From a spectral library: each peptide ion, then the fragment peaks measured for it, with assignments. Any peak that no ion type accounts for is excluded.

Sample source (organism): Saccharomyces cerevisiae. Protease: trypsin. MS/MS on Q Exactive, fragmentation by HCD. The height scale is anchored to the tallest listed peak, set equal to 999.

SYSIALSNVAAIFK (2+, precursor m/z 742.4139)
1233.7170[237] (y12)
1033.6074[601] (y10)
962.5688[464] (y9)
849.4853[590] (y8)
762.4429[209] (y7)
549.3401[105] (y5)
504.2443[64] (b5-H2O)
478.3034[107] (y4)
433.2067[85] (b4-H2O)
407.2639[113] (y3)
338.1337[476] (b3)
320.1243[733] (b3-H2O)
294.1810[256] (y2)
272.1594[214] (internal SIA)
251.1022[516] (b2)
223.1078[999] (a2)
201.1232[264] (internal SI)
185.1296[76] (internal IA)
173.1290[339] (internal SI-CO)
157.1340[75] (internal IA-CO)
147.1124[114] (y1)
136.0759[486] (immonium Y)
130.0865[94] (y1-NH3)
129.1024[182] (y1-H2O)
120.0808[310] (immonium F)
Conf.: very strong, 99%

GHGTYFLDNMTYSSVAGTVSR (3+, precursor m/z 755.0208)
1219.5089[139] (b11-H2O)
1136.4830[162] (b10)
1127.5668[346] (y11)
1026.5237[554] (y10)
1008.5130[77] (y10-H2O)
1005.4373[319] (b9)
891.3946[87] (b8)
863.4570[835] (y9)
776.4251[441] (y8)
689.3919[373] (y7)
663.2850[181] (b6)
590.3254[999] (y6)
519.2886[692] (y5)
462.2706[62] (y4)
361.2166[49] (y3)
343.1582[50] (internal LDN)
262.1503[51] (y2)
245.1247[53] (y2-NH3)
195.0886[146] (b2)
175.1184[79] (y1)
Conf.: very strong, 99%